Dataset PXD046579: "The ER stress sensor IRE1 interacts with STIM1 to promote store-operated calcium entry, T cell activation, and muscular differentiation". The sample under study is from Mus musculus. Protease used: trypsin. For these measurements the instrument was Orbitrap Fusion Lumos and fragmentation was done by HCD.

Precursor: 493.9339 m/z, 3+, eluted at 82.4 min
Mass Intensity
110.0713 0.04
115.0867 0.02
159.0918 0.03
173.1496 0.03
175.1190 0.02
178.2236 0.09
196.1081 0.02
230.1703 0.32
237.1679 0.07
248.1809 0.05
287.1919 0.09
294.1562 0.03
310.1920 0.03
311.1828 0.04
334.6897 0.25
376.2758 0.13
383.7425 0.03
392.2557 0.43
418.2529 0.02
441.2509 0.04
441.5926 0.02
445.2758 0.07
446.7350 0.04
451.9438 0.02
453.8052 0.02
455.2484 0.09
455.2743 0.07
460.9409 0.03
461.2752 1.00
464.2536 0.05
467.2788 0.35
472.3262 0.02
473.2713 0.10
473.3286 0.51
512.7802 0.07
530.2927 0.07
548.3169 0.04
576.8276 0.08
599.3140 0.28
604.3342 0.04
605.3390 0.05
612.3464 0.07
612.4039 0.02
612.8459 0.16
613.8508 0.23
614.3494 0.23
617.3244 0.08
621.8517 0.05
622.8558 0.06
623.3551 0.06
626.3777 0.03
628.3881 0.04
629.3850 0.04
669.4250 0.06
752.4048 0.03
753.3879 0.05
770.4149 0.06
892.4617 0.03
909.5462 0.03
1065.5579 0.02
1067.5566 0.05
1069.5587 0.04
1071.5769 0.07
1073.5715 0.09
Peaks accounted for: 376.2758 y_1 +K[+229.1629], 473.3286 y_2 +P, 237.1679 y_2^2, 392.2557 y_5^2 +PGR, 287.1919 b_1 +[+229.1629]-G, 473.2713 b_2 +W, 530.2927 b_3 +G, 612.4039 y_3-NH3, 669.4250 y_4-NH3, 383.7425 y_5-NH3^2, 909.5462 y_7-H3PO4, 455.2743 y_7-H3PO4^2, 548.3169 y_8-H3PO4^2, 599.3140 b_4-H3PO4, 753.3879 b_6-H3PO4, 455.2484 b_7-H3PO4^2, 445.2758 a_2, 461.2752 precursor-H3PO4^3, 311.1828 int PGR, 159.0918 immonium W, 230.1703 tag ion
Best candidate: [+229.1629]-GWGS[+79.9663]PGRPK[+229.1629] (high)
Modified residues: a TMT 6/10/11-plex tag on the N-terminus, phosphorylation on S4 and a TMT 6/10/11-plex tag on K9
Molecular formula: C58[13C]8H105N16[15N]2O18P
Calculated monoisotopic mass: 1478.7801 Da
Share of listed intensity explained: 55%
Bond coverage: 6 of 8
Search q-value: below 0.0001
Source protein: Zinc finger SWIM domain-containing protein 8 (Zswim8, Q3UHH1)
Position in protein: 1129-1137
Protein's organism: Mus musculus
Precursor neutral mass: 1478.780 Da
Residues whose order the peaks leave open: P5-R7